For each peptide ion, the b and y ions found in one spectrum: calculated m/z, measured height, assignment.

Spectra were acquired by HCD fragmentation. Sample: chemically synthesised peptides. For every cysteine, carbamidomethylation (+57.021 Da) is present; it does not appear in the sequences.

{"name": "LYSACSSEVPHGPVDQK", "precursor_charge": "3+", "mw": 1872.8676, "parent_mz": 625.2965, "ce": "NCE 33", "Mz": [147.113,275.171,277.155,364.187,390.198,439.230,586.320,640.318,643.341,720.333,755.851,780.400,799.367,800.359,877.453,976.521,1192.596], "int": [65,35,34,11,14,22,11,23,38,26,17,15,44,13,100,16,12], "ann": ["y1","y2","b2","b3","y3","y8++","y5","y12++","y6","y13++","y14++","y7","y15++","b15++","y8","y9","y11"]}

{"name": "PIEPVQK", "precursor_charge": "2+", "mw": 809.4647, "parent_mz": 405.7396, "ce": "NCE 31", "Mz": [147.113,211.144,275.171,340.187,437.239,471.293,536.308,600.335,713.419], "int": [71,55,34,60,23,100,28,68,61], "ann": ["y1","b2","y2","b3","b4","y4","b5","y5","y6"]}

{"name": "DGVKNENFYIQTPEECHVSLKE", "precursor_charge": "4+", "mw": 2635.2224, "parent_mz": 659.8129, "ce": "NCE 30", "Mz": [148.060,272.124,276.155,379.177,389.239,409.861,436.718,452.712,476.271,486.229,501.240,514.262,534.243,575.340,614.287,643.305,664.811,665.316,728.840,757.348,785.383,866.914,872.429,904.416,1001.472,1067.479,1130.515,1180.563,1227.567,1328.615], "int": [25,5,24,11,7,11,2,20,22,7,3,3,7,3,100,13,51,33,19,42,21,12,5,49,5,19,4,4,24,7], "ann": ["y1","b3","y2","b7++","y3","y10+++","y7++","b8++","y4","y12+++","y8++","b5","b9++","y5","y10++","b6","y11++","y16+++","y12++","b7","y13++","y14++","y7","b8","y8","b9","y9","b10","y10","y11"]}

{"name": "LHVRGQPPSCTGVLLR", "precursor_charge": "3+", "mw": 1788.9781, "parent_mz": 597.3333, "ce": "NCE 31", "Mz": [175.119,251.150,288.203,346.204,350.219,394.730,401.287,443.256,486.772,500.355,501.774,550.300,557.377,563.341,566.788,645.822,658.425,691.400,720.891,770.425,818.455,838.954,905.487,972.537,1002.540,1099.593], "int": [15,35,2,48,6,41,9,12,11,5,14,91,33,3,2,2,35,100,10,67,30,8,36,5,37,12], "ann": ["y1","b2","y2","b6++","b3","b7++","y3","b8++","b9++","y4","y9++","y10++","y5","b5","b10++","b12++","y6","b6","y13++","y14++","y7","y15++","y8","b9","y9","y10"]}

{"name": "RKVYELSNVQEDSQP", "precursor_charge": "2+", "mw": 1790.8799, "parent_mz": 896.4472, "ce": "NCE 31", "Mz": [116.071,384.272,495.772,545.306,547.335,609.336,673.857,676.378,731.370,774.886,789.462,838.916,876.494,990.537,1089.605,1217.664,1346.706,1461.733,1548.765], "int": [25,16,15,23,22,36,42,30,100,69,49,83,22,50,95,61,34,45,39], "ann": ["y1","b3","b8++","b9++","b4","b10++","b11++","b5","b12++","b13++","b6","b14++","b7","b8","b9","b10","b11","b12","b13"]}

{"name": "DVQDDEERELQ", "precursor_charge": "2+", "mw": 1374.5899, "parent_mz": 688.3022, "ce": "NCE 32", "Mz": [147.076,215.103,260.160,343.161,458.188,545.304,581.255,674.347,803.389,918.416,987.401,1033.443,1116.444,1161.502,1229.528], "int": [53,30,10,8,2,20,2,24,30,46,10,100,28,42,19], "ann": ["y1","b2","y2","b3","b4","y4","y9++","y5","y6","y7","b8","y8","b9","y9","b10"]}

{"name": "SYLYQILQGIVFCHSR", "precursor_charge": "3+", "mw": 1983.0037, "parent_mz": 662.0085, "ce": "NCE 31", "Mz": [175.119,251.103,364.187,403.192,552.274,559.241,608.816,665.358,706.309,729.388,805.377,810.919,867.461,975.483,1103.542,1216.625], "int": [15,100,35,9,11,26,32,14,48,29,73,12,11,94,67,45], "ann": ["y1","b2","b3","y6++","y9++","y4","y10++","y11++","y5","y12++","y6","y13++","y14++","y8","y9","y10"]}

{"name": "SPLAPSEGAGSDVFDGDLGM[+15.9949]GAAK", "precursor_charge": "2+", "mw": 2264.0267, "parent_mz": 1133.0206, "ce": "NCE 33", "Mz": [147.113,185.092,218.150,289.187,298.176,346.208,369.213,466.266,493.244,550.265,553.298,663.349,682.341,739.362,778.376,810.399,835.398,867.421,948.918,950.425,954.453,984.436,1069.480,1097.493,1168.548,1196.562,1311.589,1398.621,1455.642,1526.679,1583.701,1712.743,1715.776,1799.775,1896.828], "int": [5,38,8,4,100,17,63,3,6,17,1,21,2,1,3,3,25,1,13,10,1,2,2,13,2,7,4,3,8,3,6,1,1,1,7], "ann": ["y1","b2","y2","y3","b3","y4","b4","b5","y5","y6","b6","y7","b7","b8","y8","b9","y9","b10","y20++","y10","b11","y21++","b12","y11","b13","y12","y13","y14","y15","y16","y17","y18","b18","y19","y20"]}

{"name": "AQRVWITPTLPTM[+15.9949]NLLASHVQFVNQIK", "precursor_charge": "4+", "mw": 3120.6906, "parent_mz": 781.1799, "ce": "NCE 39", "Mz": [147.113,200.103,260.197,301.187,356.204,428.245,455.272,502.298,600.330,601.367,641.352,748.435,754.436,813.427,855.484,876.494,975.562,1053.584,1112.621,1166.668,1199.653,1270.690,1383.754,1383.774], "int": [100,15,55,20,63,32,39,35,13,20,86,36,72,20,88,43,35,52,32,31,28,37,24,24], "ann": ["y1","b2","y2","y5++","b3","b7++","b4","y4","y10++","y5","b5","y6","b6","b14++","b7","y7","y8","b9","y9","b10","y10","y11","y24++","y12"]}

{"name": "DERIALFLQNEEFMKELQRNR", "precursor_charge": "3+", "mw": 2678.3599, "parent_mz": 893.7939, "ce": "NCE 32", "Mz": [175.119,245.077,287.164,289.162,343.706,401.178,408.228,423.229,472.275,479.771,514.262,537.795,543.801,573.322,585.299,600.822,611.330,665.344,675.851,686.406,698.383,740.372,797.394,815.448,845.452,861.423,917.965,943.543,958.536,991.499,1048.041,1074.584,1083.560,1086.594,1140.102,1196.110], "int": [100,53,5,40,85,75,11,6,23,6,17,13,10,13,24,8,83,14,51,17,44,10,22,15,77,23,30,11,44,35,22,7,41,21,34,7], "ann": ["y1","b2","y4++","y2","y5++","b3","y6++","b7++","y7++","b8++","b4","y8++","b9++","y4","b5","b10++","y9++","b11++","y10++","y5","b6","y11++","y12++","y6","b7","y13++","y14++","y7","b8","y15++","y16++","y8","y17++","b9","y18++","b19++"]}